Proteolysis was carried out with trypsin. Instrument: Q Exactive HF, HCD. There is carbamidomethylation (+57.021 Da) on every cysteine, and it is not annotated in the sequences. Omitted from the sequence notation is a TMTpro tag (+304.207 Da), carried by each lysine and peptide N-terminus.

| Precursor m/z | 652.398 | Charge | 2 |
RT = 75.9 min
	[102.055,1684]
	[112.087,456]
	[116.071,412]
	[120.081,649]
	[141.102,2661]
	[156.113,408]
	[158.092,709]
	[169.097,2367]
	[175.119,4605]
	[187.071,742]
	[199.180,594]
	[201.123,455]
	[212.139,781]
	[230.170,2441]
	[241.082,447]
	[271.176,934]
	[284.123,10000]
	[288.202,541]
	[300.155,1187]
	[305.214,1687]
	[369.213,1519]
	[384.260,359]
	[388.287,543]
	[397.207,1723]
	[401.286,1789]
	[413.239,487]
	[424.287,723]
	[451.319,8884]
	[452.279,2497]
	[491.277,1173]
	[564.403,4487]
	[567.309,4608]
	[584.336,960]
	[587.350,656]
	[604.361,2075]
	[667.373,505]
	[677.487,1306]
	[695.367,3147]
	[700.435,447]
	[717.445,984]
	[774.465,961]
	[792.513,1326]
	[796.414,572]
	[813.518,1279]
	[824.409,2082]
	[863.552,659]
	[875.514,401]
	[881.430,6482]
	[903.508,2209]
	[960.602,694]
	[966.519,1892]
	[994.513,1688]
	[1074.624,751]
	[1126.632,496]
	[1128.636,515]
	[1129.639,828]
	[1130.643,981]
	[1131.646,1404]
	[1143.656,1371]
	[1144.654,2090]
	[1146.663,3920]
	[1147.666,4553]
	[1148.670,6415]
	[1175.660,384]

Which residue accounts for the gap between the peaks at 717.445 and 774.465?
The match is glycine (G): gap 57.020, residue mass 57.021.

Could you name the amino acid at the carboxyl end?
The residue is arginine (R).

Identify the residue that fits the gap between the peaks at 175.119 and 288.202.
The spacing of 113.083 matches leucine or isoleucine (L/I), whose residue mass is 113.084.

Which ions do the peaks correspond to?
175.119 is y1 +R, 288.202 is y2 +L, 401.286 is y3 +I, 587.350 is y5 +GE, 700.435 is y6 +I, 813.518 is y7 +L, 491.277 is b2 +GE, 604.361 is b3 +L, 717.445 is b4 +I, 774.465 is b5 +G, 903.508 is b6 +E, 158.092 is y1-NH3, 271.176 is y2-NH3, 384.260 is y3-NH3, 875.514 is a6, 102.055 is imm(E), 112.087 is imm(R-NH3), 305.214 is cleaved tag

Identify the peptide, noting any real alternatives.
GELIGEILR [secure]
Likely interfering peptide: FDQEGLPADLIK (3+), giving 451.319 is y1, 564.403 is y2, 567.309 is b2, 677.487 is y3, 695.367 is b3, 792.513 is y4, 824.409 is b4, 863.552 is y5, 881.430 is b5, 960.602 is y6, 994.513 is b6